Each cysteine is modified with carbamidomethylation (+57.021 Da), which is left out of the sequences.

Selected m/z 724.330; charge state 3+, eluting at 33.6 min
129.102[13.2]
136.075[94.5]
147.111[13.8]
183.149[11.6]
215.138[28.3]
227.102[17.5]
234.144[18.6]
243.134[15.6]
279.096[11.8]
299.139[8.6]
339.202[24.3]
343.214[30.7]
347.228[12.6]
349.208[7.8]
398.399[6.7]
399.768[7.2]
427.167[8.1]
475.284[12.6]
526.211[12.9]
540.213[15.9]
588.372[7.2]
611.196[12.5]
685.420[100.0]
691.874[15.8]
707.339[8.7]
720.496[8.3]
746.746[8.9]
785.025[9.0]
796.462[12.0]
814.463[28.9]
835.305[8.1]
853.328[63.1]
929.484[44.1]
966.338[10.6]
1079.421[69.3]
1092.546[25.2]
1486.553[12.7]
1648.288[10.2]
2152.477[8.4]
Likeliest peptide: LENEHDDPEYDEPLQLSK [99%]
Modifications: none; Elemental formula: C93H139N23O37; Calculated mass: 2169.9702 Da; Share of listed intensity explained: 81%; Backbone bonds with an ion: 11 of 17; Protein: RING-type domain-containing protein (par-2, A0A8S4SQT8); Location: 382-399
What each peak is: 147.11 -> y(1) +K, 234.14 -> y(2) +S, 347.23 -> y(3) +L, 475.28 -> y(4) +Q, 588.37 -> y(5) +L, 685.42 -> y(6) +P, 343.21 -> y(6)^2+, 814.46 -> y(7) +E, 929.48 -> y(8) +D, 1092.55 -> y(9) +Y, 243.13 -> b(2) +LE, 853.33 -> b(7), 427.17 -> b(7)^2+, 1079.42 -> b(9) +PE, 540.21 -> b(9)^2+, 1486.55 -> b(12) +YDE, 129.10 -> y(1)-H2O, 796.46 -> y(7)-H2O, 215.14 -> a(2), 227.10 -> internal-PE, 279.10 -> internal-YD, 339.20 -> internal-PLQ, 136.08 -> Y immonium

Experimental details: Organism of origin: Caenorhabditis elegans. Conditions of this sample: material: embryos; treatment: heat stress (26 °C); extract: GFP-Trap immunoprecipitation. The digestion used trypsin. Instrument: Orbitrap Exploris 480, HCD.